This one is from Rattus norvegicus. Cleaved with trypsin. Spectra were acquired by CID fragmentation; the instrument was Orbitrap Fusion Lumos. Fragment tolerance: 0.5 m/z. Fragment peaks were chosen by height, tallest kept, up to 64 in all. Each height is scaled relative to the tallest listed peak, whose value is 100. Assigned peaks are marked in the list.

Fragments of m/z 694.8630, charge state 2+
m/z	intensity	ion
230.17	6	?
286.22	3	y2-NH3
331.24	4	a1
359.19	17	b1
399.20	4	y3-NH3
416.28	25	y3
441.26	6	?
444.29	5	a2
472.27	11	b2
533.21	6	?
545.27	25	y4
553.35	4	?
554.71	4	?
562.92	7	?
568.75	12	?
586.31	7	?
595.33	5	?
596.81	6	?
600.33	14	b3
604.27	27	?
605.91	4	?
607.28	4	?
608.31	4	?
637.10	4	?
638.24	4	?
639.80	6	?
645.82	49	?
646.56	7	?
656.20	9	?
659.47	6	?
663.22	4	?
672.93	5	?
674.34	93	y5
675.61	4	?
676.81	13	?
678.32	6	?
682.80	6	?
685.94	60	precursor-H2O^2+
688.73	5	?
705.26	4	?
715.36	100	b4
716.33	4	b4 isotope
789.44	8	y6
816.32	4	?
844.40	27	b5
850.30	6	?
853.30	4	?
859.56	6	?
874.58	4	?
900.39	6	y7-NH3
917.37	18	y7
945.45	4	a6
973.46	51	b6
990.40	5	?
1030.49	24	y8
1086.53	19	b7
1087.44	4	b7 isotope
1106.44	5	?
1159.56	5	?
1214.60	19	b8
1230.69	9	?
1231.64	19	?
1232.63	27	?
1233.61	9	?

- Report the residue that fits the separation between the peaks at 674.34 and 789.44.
  The distance between the peaks is 115.10, which fits the residue mass of aspartate (D), 115.03.

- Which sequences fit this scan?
    [TMT6plex]-EIQDEELQR, very high

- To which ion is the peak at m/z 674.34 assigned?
  m/z 674.34 is labelled y5, which refers to the last 5 residues (EELQR), charge 1+.